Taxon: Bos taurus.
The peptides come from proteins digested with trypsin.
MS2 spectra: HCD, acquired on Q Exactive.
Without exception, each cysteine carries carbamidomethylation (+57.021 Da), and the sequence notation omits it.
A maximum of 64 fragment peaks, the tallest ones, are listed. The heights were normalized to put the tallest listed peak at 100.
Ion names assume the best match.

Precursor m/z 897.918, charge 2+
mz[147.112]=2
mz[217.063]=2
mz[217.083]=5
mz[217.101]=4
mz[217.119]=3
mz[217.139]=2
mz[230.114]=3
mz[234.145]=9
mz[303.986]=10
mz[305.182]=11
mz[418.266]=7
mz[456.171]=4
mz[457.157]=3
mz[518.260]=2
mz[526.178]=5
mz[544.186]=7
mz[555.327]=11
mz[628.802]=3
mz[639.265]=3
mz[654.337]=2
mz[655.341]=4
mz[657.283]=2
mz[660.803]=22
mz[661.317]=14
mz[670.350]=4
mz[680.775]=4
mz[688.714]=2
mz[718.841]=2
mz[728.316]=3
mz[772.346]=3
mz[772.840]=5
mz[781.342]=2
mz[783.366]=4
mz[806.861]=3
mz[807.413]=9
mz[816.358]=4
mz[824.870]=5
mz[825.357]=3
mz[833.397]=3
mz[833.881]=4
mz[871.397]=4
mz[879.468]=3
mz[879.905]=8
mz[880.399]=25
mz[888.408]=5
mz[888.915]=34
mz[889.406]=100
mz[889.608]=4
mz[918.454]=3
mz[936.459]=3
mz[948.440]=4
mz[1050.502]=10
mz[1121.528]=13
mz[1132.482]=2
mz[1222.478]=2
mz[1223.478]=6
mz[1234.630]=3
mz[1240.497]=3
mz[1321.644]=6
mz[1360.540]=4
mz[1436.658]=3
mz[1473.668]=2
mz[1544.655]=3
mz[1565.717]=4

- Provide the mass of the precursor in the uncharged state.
  It is 1793.821 Da, since (m/z − 1.00728) × 2 gives that value.

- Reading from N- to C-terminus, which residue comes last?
  Lysine (K)

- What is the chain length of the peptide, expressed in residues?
  Residues: 16.

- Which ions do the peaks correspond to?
  147.11 y(1); 217.12 y(2)-NH3; 230.11 b(2); 234.15 y(2); 305.18 y(3); 418.27 y(4); 456.17 b(4)-H2O; 457.16 b(4)-NH3; 544.19 b(5)-NH3; 555.33 y(5); 657.28 b(6)-NH3; 661.32 y(12)++; 670.35 y(6); 680.78 b(12)-NH3++; 718.84 y(13)++; 728.32 b(7)-NH3; 772.35 b(14)-H2O++; 772.84 b(14)-NH3++; 781.34 b(14)++; 783.37 y(14)++; 807.41 y(7); 816.36 b(15)-NH3++; 824.87 b(15)++; 833.88 y(15)++; 888.92 p-H2O++; 889.41 p-NH3++; 918.45 y(8)-H2O; 936.46 y(8); 1050.50 y(9); 1121.53 y(10); 1222.48 b(11)-H2O; 1223.48 b(11)-NH3; 1234.63 y(11); 1240.50 b(11); 1321.64 y(12); 1360.54 b(12)-NH3; 1436.66 y(13); 1544.66 b(14)-NH3; 1565.72 y(14)

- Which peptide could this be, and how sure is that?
  QTEDSLANEHDHLASK
Posterior probability: 0.99

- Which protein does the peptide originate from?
  Kinectin 1 (KTN1, A0AAA9SFW6), residues 618 to 633.

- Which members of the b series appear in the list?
  b2, b11, b14 and b15.

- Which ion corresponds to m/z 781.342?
  The peak at m/z 781.342 is b(14)++: the first 14 residues (QTEDSLANEHDHLA), charge 2+.